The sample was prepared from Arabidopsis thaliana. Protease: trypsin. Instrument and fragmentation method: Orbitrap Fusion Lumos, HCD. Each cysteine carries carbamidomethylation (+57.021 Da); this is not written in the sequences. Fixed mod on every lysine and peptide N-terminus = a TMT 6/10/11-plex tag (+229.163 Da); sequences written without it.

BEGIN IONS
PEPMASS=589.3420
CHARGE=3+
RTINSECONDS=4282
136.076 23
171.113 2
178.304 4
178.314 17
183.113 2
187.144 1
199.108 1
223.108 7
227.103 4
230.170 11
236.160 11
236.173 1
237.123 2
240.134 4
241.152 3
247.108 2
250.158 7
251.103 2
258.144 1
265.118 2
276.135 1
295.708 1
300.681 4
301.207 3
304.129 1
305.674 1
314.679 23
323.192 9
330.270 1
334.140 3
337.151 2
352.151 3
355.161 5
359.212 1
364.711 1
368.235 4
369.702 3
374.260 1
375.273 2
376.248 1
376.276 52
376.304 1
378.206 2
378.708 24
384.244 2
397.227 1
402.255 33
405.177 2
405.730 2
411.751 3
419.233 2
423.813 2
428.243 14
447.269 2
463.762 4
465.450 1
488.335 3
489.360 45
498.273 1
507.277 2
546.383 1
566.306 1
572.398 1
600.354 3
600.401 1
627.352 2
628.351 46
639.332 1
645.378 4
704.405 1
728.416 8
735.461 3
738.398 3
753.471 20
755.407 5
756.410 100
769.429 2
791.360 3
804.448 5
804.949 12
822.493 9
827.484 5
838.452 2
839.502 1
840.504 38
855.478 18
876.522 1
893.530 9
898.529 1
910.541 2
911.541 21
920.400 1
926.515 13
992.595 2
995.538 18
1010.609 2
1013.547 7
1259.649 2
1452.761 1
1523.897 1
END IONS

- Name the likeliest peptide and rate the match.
  ATPEQVASYTLK (confident)

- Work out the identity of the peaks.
  136.08: immonium Y, 171.11: internal-VA, 199.11: internal-TP, 223.11: internal-SY-CO, 227.10: internal-PE, 230.17: cleaved tag, 237.12: internal-YT-CO, 240.13: internal-VAS-H2O, 247.11: internal-YT-H2O, 251.10: internal-SY, 258.14: internal-VAS, 265.12: internal-YT, 295.71: y3(2+), 301.21: b1, 334.14: internal-SYT-H2O, 337.15: internal-PEQ-H2O, 352.15: internal-SYT, 355.16: internal-PEQ, 368.24: y4-H2O(2+), 374.26: a2, 376.28: y1, 378.21: internal-YTL, 384.24: b2-H2O, 402.26: b2, 411.75: y5-H2O(2+), 447.27: y6-H2O(2+), 489.36: y2, 572.40: y3-H2O, 600.35: a4, 628.35: b4, 728.42: a5, 735.46: y4-H2O, 738.40: b5-H2O, 753.47: y4, 756.41: b5, 822.49: y5-H2O, 827.48: a6, 838.45: b6-NH3, 840.50: y5, 855.48: b6, 893.53: y6-H2O, 911.54: y6, 926.52: b7, 992.60: y7-H2O, 995.54: b8-H2O, 1010.61: y7, 1013.55: b8, 1259.65: b10-H2O

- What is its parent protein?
  Fructose-bisphosphate aldolase 1, chloroplastic (FBA1, Q9SJU4), residues 282 to 293; number of other genes with the same peptide: 1.

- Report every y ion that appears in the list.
  y1, y2, y3, y4, y5, y6 and y7.

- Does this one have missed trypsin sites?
  Count: 0.